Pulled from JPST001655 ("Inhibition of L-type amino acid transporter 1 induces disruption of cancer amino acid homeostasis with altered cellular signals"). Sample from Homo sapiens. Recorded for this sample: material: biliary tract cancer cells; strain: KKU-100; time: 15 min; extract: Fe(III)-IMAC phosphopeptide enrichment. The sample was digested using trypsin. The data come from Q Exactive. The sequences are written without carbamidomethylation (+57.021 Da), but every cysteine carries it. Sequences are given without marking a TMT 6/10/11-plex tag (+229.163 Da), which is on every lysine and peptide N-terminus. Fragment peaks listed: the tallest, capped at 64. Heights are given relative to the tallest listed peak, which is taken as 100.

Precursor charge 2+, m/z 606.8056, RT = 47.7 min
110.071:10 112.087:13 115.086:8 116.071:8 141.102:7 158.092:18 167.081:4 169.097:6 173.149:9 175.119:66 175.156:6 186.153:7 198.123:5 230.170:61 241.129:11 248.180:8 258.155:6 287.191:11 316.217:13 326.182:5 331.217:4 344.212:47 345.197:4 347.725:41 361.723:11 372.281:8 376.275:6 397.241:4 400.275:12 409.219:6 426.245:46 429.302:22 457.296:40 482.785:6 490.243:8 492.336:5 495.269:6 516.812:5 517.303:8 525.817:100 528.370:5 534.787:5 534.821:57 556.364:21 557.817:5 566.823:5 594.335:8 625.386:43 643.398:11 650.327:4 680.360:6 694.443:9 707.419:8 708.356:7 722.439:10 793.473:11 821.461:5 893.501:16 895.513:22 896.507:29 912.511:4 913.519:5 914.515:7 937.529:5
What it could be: {"NLVS(+79.97)PAM(+15.99)R": 0.99}
Mods: phosphorylation on S4 and oxidation on M7
Formula: C45[13C]4H87N13[15N]O17PS
Theoretical neutral mass: 1211.5936 Da
Error: +2.5 ppm
Matched intensity: 44%
Backbone bonds with an ion: 5 of 7
From protein: Nuclear receptor coactivator 6 (NCOA6, Q14686)
Protein positions: 1478-1485
Observed mass: 1211.597 Da
Stretches of unproven order: P5-M7
Peak annotations: 112.087 -> Imm-R-NH3, 158.092 -> y1-NH3, 175.119 -> y1, 230.170 -> cleaved tag, 258.155 -> y2-CH4SO, 316.217 -> a1, 344.212 -> b1, 426.245 -> y4-CH4SO, 429.302 -> a2, 457.296 -> b2, 490.243 -> y4, 528.370 -> a3, 556.364 -> b3, 557.817 -> p-H3PO4++, 625.386 -> b4-H3PO4, 722.439 -> b5-H3PO4, 793.473 -> b6-H3PO4